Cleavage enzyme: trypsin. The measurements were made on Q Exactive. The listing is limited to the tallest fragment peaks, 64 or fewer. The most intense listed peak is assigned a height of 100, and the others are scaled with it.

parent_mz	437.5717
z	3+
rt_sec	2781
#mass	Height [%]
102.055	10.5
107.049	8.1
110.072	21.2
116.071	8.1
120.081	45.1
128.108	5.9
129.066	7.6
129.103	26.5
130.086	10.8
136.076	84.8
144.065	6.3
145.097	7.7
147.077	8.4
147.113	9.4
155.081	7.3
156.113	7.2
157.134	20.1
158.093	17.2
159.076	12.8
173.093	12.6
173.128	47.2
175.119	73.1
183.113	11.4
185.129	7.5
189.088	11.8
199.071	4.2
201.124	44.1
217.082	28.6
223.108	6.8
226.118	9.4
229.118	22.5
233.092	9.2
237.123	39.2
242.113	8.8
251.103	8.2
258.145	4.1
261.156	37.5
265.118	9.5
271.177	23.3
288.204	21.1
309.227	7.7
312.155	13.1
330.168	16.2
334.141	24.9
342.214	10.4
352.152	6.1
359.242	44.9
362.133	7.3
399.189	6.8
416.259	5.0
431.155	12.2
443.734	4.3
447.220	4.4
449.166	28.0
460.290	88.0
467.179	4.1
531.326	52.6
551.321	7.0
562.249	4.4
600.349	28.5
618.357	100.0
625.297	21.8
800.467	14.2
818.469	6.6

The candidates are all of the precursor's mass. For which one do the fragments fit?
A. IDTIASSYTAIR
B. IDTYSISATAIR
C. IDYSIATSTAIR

Candidate B. The number of matched b and y ions is 6 for A, 9 for B and 5 for C.

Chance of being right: 99%
Annotation:
ion	m/z
Imm-Y	136.076
internal AT-28	145.097
internal AT-18	155.081
internal AI-28	157.134
y1-17	158.093
internal SA	159.076
internal AT	173.093
y1	175.119
internal AI	185.129
internal DT-28	189.088
internal DT-18	199.071
a2	201.124
internal DT	217.082
internal YS-28	223.108
b2	229.118
internal YS-18	233.092
internal TY-28	237.123
internal YS	251.103
internal TY	265.118
y2-17	271.177
y2	288.204
b3-18	312.155
b3	330.168
internal TYS-18	334.141
y3-17	342.214
internal TYS	352.152
y3	359.242
y4	460.290
internal DTYS	467.179
y5	531.326
b5-18	562.249
y6-18	600.349
y6	618.357
y8-18	800.467
y8	818.469